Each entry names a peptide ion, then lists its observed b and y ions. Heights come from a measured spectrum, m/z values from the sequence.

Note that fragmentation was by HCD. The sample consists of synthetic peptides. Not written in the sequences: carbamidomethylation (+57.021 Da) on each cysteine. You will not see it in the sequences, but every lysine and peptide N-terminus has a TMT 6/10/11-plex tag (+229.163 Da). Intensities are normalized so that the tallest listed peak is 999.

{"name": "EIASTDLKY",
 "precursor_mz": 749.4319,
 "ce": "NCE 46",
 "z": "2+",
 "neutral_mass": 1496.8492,
 "mz": [182.081, 359.213, 384.229, 472.297, 539.339, 543.334, 630.366, 652.423, 731.414, 767.450, 846.441, 868.498, 955.530, 959.525, 1026.567],
 "intensity": [30, 999, 20, 360, 160, 240, 120, 160, 40, 40, 420, 20, 30, 40, 20],
 "label": ["y1", "b1", "y4(2+)", "b2", "y2", "b3", "b4", "y3", "b5", "y4", "b6", "y5", "y6", "b7", "y7"]}

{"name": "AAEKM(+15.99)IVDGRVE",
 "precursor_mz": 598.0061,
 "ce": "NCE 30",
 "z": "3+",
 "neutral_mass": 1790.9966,
 "mz": [148.060, 247.129, 301.207, 372.244, 429.776, 460.251, 503.294, 559.836, 575.278, 609.370, 646.366, 666.883, 674.347, 695.394, 746.406],
 "intensity": [40, 60, 60, 30, 60, 999, 60, 90, 30, 70, 20, 480, 20, 10, 20],
 "label": ["y1", "y2", "b1", "b2", "b4(2+)", "y4", "b5(2+)", "b6(2+)", "y5", "b7(2+)", "y9(2+)", "b8(2+)", "y6", "b9(2+)", "y11(2+)"]}

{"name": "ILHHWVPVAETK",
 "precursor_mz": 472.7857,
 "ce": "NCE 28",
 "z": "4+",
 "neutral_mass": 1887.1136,
 "mz": [239.165, 339.205, 365.732, 371.557, 376.276, 428.259, 456.338, 458.771, 477.323, 508.306, 556.832, 593.397, 606.366, 641.885, 677.403, 706.406, 730.456, 916.535, 1015.604],
 "intensity": [60, 20, 120, 20, 260, 20, 10, 270, 330, 999, 70, 70, 330, 100, 60, 30, 30, 20, 50],
 "label": ["y2(2+)", "y4(2+)", "b4(2+)", "b7(3+)", "y1", "b9(3+)", "b2", "b5(2+)", "y2", "b6(2+)", "b7(2+)", "b3", "y3", "b9(2+)", "y4", "b10(2+)", "b4", "b5", "b6"]}